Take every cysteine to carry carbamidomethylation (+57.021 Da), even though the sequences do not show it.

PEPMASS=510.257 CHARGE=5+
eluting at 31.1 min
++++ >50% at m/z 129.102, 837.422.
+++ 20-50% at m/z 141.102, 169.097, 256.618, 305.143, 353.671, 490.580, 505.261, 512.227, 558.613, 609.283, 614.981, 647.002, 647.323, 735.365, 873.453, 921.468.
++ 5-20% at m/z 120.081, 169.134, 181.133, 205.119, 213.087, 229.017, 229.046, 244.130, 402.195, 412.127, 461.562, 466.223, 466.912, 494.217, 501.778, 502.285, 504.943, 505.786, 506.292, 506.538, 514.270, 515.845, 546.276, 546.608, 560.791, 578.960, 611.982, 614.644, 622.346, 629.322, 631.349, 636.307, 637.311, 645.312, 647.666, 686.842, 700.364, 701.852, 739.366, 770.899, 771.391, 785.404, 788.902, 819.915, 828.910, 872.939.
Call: KHMDPPPAPVQDRSPSPRHPDVS (prob. 90%)
Share of listed intensity explained: 52%
Peak identities:
ion	m/z
y15(2+)	837.422
y15(3+)	558.613
b6(2+)	353.671
b13(3+)	490.580
b5(2+)	305.143
b13(2+)	735.365
internal PA-CO	141.102
b5	609.283
y17(3+) M+1	614.981
b4	512.227
b4(2+)	256.618
internal PA	169.097
y18(3+)	647.002
y17(2+)	921.468
b4-H2O	494.217
y16(2+)	872.939
y17(3+)	614.644
y13(2+)	739.366
b7(2+)	402.195
y14(2+)	788.902
y2	205.119
y15-NH3(2+)	828.910
internal DP	213.087

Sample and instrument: In terms of species, the sample is from Homo sapiens. The sample: material: frontal cortex; clinical group: Alzheimer's disease. Proteolysis: Lys-N. The peptide ions were fragmented by HCD; the mass spectrometer was Orbitrap Eclipse.